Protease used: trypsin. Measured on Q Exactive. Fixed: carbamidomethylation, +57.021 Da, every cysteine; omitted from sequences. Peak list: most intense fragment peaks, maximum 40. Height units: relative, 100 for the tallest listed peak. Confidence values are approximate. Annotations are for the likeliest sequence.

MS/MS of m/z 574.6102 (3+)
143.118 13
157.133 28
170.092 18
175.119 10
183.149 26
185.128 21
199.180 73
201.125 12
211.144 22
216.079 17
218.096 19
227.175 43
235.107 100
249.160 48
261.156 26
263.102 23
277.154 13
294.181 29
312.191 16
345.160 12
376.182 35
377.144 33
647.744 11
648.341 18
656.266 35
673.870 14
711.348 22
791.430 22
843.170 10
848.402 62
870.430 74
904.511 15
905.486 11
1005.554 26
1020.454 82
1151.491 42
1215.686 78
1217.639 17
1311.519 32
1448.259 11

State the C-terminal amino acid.
R (arginine).

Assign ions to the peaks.
175.119 = y1, 711.348 = y5, 848.402 = y6, 1020.454 = y8, 1151.491 = y9, 1311.519 = y10, 656.266 = y10²⁺, 227.175 = b2, 647.744 = y10-NH3²⁺, 199.180 = a2, 345.160 = int ALC

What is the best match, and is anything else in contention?
ILALCMGN[Deamidated]HELYMR
Confidence: almost certain, 98%
Other contenders: none

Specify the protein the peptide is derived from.
Moesin (MSN, P26038), residues 280 to 293 (shared; other genes: 1).

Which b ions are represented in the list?
b2.